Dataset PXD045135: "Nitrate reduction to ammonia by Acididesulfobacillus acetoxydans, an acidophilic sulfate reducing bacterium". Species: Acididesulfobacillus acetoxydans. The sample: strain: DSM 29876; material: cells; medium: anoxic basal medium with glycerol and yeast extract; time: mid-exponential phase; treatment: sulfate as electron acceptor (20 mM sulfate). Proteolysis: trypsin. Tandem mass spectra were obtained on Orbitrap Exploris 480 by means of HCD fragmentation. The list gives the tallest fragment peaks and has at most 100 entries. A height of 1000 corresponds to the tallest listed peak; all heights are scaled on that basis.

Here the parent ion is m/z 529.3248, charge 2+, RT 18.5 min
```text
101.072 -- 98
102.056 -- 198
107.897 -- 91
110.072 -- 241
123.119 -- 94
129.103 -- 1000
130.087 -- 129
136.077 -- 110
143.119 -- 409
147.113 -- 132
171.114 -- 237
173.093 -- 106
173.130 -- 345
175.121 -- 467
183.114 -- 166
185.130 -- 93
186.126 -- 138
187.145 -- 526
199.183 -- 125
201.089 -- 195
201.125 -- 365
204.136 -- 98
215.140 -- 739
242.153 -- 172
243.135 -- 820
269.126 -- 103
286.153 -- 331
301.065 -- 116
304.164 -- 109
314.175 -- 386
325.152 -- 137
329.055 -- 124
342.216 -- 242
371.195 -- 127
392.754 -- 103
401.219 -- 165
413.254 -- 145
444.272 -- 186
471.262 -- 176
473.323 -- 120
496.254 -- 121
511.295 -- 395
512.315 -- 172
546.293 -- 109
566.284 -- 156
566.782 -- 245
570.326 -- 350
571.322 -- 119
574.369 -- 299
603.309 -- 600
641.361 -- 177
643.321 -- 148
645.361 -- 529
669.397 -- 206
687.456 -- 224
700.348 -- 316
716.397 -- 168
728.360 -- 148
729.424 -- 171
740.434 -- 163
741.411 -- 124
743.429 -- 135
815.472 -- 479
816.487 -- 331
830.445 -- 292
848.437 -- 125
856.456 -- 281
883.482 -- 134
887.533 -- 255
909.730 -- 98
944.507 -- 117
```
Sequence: GLAELTGIKR, probability 0.99
PTMs: none | Formula: C46H84N14O14 | Mass error: +5.6 ppm | Organism: Acididesulfobacillus acetoxydans | Residues whose order the peaks leave open: G1-L2, G7-K9
Peak identities: Imm-E = 102.06 | a2+ = 143.12 | b2+ = 171.11 | y1+ = 175.12 | b3+ = 242.15 | b4+ = 371.20 | y8++ = 444.27 | y4+ = 473.32 | y5+ = 574.37 | y6+ = 687.46 | y7+ = 816.49 | y8+ = 887.53